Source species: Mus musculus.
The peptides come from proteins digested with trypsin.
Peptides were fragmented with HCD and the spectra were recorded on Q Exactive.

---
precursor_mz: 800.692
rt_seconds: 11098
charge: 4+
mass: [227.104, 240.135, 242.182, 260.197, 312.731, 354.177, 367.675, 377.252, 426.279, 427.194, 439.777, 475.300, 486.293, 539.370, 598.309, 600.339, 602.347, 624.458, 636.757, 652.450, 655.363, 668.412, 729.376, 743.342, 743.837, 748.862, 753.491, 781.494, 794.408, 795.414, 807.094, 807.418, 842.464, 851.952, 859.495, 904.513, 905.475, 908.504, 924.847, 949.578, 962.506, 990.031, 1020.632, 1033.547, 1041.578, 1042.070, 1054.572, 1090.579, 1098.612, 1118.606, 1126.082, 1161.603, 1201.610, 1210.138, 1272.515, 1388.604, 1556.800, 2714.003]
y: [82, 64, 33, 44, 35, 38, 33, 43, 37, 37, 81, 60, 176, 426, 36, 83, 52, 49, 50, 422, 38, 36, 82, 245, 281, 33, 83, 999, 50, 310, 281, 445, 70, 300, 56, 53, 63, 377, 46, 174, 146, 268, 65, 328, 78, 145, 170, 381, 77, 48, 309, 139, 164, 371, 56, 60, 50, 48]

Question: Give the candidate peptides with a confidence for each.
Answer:
1) VRGLLIEPAANSYLLAERDLYLENPEIK: 0.99

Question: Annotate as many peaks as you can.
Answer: 227.104 int(EP); 240.135 int(PAA); 260.197 y2; 354.177 int(PAAN); 426.279 b4; 439.777 b8²⁺; 475.300 b9²⁺; 486.293 y4; 539.370 b5; 600.339 y5; 602.347 b12-H2O²⁺; 624.458 a6; 652.450 b6; 729.376 y6; 781.494 b7; 795.414 y13²⁺; 807.094 y21³⁺; 842.464 y7; 851.952 y14²⁺; 905.475 b24³⁺; 908.504 y15²⁺; 949.578 b9; 990.031 y16²⁺; 1020.632 b10; 1033.547 y17²⁺; 1041.578 b19²⁺; 1090.579 y18²⁺; 1118.606 y9; 1126.082 y19²⁺; 1161.603 y20²⁺; 1201.610 y21-NH3²⁺; 1210.138 y21²⁺

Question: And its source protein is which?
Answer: Protein-glutamine gamma-glutamyltransferase 2 (Tgm2, P21981), residues 562 to 589.

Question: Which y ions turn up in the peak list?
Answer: y2, y4, y5, y6, y7, y9, y13, y14, y15, y16, y17, y18, y19, y20 and y21.